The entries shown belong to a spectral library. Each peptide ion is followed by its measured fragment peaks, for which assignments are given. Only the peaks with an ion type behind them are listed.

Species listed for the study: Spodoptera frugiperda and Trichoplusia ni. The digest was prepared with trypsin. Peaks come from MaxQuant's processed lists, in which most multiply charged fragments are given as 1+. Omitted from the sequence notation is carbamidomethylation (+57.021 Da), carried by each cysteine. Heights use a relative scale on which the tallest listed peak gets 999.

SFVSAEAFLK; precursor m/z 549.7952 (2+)
120.081 350 F immonium
129.102 200 y1-H2O
130.086 76 y1-NH3
147.113 128 y1
159.077 45 int. SA
201.087 39 int. AE
207.113 999 a2
235.108 323 b2
260.197 101 y2
272.124 45 int. AEA
288.118 54 int. SAE
359.156 108 int. SAEA
407.266 81 y3
478.303 69 y4
607.346 36 y5
678.383 57 y6
765.414 229 y7
864.481 120 y8
Est. probability: 99%

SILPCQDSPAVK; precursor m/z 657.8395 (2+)
147.113 27 y1
173.129 170 a2
201.124 345 b2
230.096 19 int. PC-CO
246.182 16 y2
258.091 45 int. PC
314.208 27 b3
386.150 21 int. PCQ
414.272 55 y4
501.179 22 int. PCQD
501.307 43 y5
588.209 30 int. PCQDS
616.332 34 y6
727.364 16 y7-NH3
744.390 73 y7
904.421 155 y8
983.460 23 y9-H2O
984.450 10 y9-NH3
1001.473 999 y9
1114.558 156 y10
Est. probability: 99%

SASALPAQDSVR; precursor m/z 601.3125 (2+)
131.082 28 a2
159.077 51 b2
175.119 12 y1
228.098 61 b3-H2O
246.109 37 b3
254.150 11 int. SAL-H2O
272.161 15 int. SAL
299.135 156 b4-H2O
317.146 70 b4
361.220 34 y3
402.235 31 a5
430.230 25 b5
604.305 20 y5
675.342 35 y6
755.371 25 y7-NH3
772.395 999 y7
885.481 107 y8
956.516 38 y9
1043.550 52 y10
Est. probability: 99%

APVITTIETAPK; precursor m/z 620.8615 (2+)
129.102 52 y1-H2O
141.102 216 a2
147.113 101 y1
169.098 471 b2
169.133 174 int. PV-CO
197.129 235 int. PV
226.155 115 y2-H2O
244.166 932 y2
268.166 405 b3
310.214 49 int. PVI
416.251 106 y4
545.298 68 y5
565.336 73 b6-H2O
583.347 96 b6
658.379 91 y6
696.426 176 b7
759.424 224 y7
860.470 999 y8
973.560 871 y9
1072.625 487 y10
1169.690 172 y11
Est. probability: 99%

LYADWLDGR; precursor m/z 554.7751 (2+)
136.076 999 Y immonium
159.092 101 W immonium
173.056 63 int. DG
175.119 216 y1
207.113 155 int. YA-CO
232.140 396 y2
235.107 66 int. YA
249.160 565 a2
277.153 226 b2
460.252 71 y4
646.330 407 y5
761.358 162 y6
832.393 439 y7
995.455 126 y8
Est. probability: 99%